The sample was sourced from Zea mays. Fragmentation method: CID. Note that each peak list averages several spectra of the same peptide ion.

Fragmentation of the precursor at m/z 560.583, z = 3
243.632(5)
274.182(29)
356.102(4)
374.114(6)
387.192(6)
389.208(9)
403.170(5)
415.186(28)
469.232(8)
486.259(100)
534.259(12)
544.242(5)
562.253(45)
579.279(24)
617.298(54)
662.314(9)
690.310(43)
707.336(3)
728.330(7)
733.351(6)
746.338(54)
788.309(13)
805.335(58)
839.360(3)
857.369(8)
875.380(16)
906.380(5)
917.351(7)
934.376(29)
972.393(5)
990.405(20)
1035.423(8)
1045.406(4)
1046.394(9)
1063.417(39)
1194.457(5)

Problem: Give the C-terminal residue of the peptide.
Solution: It is arginine (R).

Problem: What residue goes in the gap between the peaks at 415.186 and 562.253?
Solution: Gap: 147.067 | Match: phenylalanine (F) | Residue mass: 147.068

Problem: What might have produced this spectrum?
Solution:
#1 REEFQDEEMPDVR - near certain, 99%

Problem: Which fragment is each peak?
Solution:
y4^2+ 243.632
y2 274.182
internal DEE-H2O 356.102
internal DEE 374.114
a3 387.192
y3 389.208
b6^2+ 403.170
b3 415.186
y4-NH3 469.232
y4 486.259
a4 534.259
b4-H2O 544.242
b4 562.253
y5 617.298
a5 662.314
b5 690.310
y6-H2O 728.330
y6 746.338
b6-NH3 788.309
b6 805.335
y7-H2O 857.369
y7 875.380
a7 906.380
b7-NH3 917.351
b7 934.376
y8-H2O 972.393
y8 990.405
a8 1035.423
b8-H2O 1045.406
b8-NH3 1046.394
b8 1063.417
b9 1194.457